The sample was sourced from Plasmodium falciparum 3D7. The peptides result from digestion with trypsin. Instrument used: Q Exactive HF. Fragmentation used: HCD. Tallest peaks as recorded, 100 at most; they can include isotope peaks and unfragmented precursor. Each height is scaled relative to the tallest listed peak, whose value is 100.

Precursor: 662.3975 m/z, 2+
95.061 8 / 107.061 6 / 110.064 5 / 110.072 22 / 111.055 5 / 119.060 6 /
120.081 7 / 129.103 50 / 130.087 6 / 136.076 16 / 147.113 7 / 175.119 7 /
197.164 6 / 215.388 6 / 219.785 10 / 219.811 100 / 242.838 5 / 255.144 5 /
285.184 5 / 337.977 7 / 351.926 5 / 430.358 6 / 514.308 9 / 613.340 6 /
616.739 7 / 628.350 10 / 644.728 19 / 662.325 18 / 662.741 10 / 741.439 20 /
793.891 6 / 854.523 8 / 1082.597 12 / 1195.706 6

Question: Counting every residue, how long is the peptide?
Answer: Length: 11 residues.

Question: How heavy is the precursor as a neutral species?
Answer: That works out to 1322.780 Da: (m/z − 1.00728) × 2.

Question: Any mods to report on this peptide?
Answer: No modifications to list.

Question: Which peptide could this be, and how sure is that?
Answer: KLNNILNPNRK (prob. 99%)

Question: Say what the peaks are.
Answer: 129.103 -> y1-H2O; 130.087 -> y1-NH3; 147.113 -> y1; 514.308 -> y4; 628.350 -> y5; 741.439 -> y6; 854.523 -> y7; 1082.597 -> y9; 1195.706 -> y10

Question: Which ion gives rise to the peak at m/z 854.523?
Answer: The peak at m/z 854.523 belongs to y7, i.e. the last 7 residues (ILNPNRK), charge 1+.